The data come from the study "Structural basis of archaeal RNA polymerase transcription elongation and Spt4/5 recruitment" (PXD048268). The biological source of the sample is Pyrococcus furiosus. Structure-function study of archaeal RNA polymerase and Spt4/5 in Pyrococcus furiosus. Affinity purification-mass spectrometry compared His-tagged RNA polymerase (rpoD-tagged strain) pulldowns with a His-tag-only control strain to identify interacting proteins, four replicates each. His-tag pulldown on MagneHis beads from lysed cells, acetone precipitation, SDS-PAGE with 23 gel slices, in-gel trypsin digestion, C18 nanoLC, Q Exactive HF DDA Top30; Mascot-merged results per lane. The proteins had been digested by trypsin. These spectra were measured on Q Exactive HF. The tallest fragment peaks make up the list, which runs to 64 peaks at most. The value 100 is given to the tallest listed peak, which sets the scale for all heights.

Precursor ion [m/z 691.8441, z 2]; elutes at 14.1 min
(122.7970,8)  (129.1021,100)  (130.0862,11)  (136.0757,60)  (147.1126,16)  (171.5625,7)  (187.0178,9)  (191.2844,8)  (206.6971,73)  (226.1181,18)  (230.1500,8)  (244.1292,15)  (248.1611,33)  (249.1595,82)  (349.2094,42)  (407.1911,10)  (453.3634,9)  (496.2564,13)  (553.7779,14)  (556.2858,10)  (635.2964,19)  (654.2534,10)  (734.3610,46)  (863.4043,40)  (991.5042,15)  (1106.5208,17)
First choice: IYDKEGNDVTTK [99%]
Modifications: none
Calculated monoisotopic mass: 1381.6725 Da
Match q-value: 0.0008
Species: Pyrococcus furiosus
Order not shown by the fragments: G6-V9
Peaks accounted for:
129.1021: y1-H2O
130.0862: y1-NH3
136.0757: Imm-Y
147.1126: y1
230.1500: y2-H2O
244.1292: int. DK
248.1611: y2
249.1595: a2
349.2094: y3
407.1911: int. YDK
496.2564: y9(2+)
553.7779: y10(2+)
635.2964: y11(2+)
734.3610: y7
863.4043: y8
991.5042: y9
1106.5208: y10